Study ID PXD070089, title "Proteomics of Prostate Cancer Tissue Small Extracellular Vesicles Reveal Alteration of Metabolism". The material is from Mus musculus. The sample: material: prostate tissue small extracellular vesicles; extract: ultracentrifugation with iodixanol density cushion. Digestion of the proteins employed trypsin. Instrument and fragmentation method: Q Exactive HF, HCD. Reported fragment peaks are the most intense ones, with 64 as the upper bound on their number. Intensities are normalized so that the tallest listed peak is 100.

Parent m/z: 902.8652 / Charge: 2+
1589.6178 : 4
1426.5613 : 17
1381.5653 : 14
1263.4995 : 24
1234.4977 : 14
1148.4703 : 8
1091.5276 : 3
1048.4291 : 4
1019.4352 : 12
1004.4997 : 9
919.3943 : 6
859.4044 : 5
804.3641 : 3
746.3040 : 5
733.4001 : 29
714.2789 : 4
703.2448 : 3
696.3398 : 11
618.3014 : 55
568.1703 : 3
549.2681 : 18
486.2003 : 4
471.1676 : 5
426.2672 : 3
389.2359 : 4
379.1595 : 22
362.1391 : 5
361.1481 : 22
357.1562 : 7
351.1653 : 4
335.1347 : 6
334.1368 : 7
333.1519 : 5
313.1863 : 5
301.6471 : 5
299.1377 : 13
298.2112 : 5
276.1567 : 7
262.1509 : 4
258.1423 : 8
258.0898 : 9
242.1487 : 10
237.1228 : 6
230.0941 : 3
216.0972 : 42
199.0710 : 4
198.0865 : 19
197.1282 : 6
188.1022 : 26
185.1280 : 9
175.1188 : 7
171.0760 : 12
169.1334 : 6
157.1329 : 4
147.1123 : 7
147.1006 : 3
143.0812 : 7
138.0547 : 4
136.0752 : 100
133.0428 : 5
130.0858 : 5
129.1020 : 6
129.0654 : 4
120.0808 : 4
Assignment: NTYYN(+0.98)EC(+57.02)YFC(+57.02)IEK (confidence 99%)
Chemical formula: C80H109N17O27S2
Theoretical neutral mass: 1803.7120 Da
Mass error: +2.1 ppm
Cleavages seen: 11 of 12
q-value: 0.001
From protein: Serine protease inhibitor kazal-like protein, minor form (Spinkl, Q8CEK3)
Position in protein: 62-74
Precursor neutral mass: 1803.716 Da
Order taken from the database: N1-T2
Explained peaks:
1589.6178 : 4 <y(11)>
1426.5613 : 17 <y(10)>
1381.5653 : 14 <?>
1263.4995 : 24 <y(9)>
1234.4977 : 14 <?>
1148.4703 : 8 <y(8)>
1091.5276 : 3 <?>
1048.4291 : 4 <?>
1019.4352 : 12 <y(7)>
1004.4997 : 9 <?>
919.3943 : 6 <?>
859.4044 : 5 <y(6)>
804.3641 : 3 <?>
746.3040 : 5 <?>
733.4001 : 29 <?>
714.2789 : 4 <?>
703.2448 : 3 <?>
696.3398 : 11 <y(5)>
618.3014 : 55 <?>
568.1703 : 3 <internal YN(+0.98)EC(+57.02)>
549.2681 : 18 <y(4)>
486.2003 : 4 <?>
471.1676 : 5 <internal C(+57.02)YF>
426.2672 : 3 <?>
389.2359 : 4 <y(3)>
379.1595 : 22 <b(3)>
362.1391 : 5 <?>
361.1481 : 22 <b(3)-H2O>
357.1562 : 7 <?>
351.1653 : 4 <a(3)>
335.1347 : 6 <?>
334.1368 : 7 <?>
333.1519 : 5 <?>
313.1863 : 5 <?>
301.6471 : 5 <?>
299.1377 : 13 <?>
298.2112 : 5 <?>
276.1567 : 7 <y(2)>
262.1509 : 4 <?>
258.1423 : 8 <y(2)-H2O>
258.0898 : 9 <?>
242.1487 : 10 <?>
237.1228 : 6 <?>
230.0941 : 3 <?>
216.0972 : 42 <b(2)>
199.0710 : 4 <b(2)-NH3>
198.0865 : 19 <b(2)-H2O>
197.1282 : 6 <?>
188.1022 : 26 <a(2)>
185.1280 : 9 <?>
175.1188 : 7 <?>
171.0760 : 12 <?>
169.1334 : 6 <?>
157.1329 : 4 <?>
147.1123 : 7 <y(1)>
147.1006 : 3 <?>
143.0812 : 7 <?>
138.0547 : 4 <?>
136.0752 : 100 <imm Y>
133.0428 : 5 <imm C(cam)>
130.0858 : 5 <y(1)-NH3>
129.1020 : 6 <y(1)-H2O>
129.0654 : 4 <?>
120.0808 : 4 <imm F>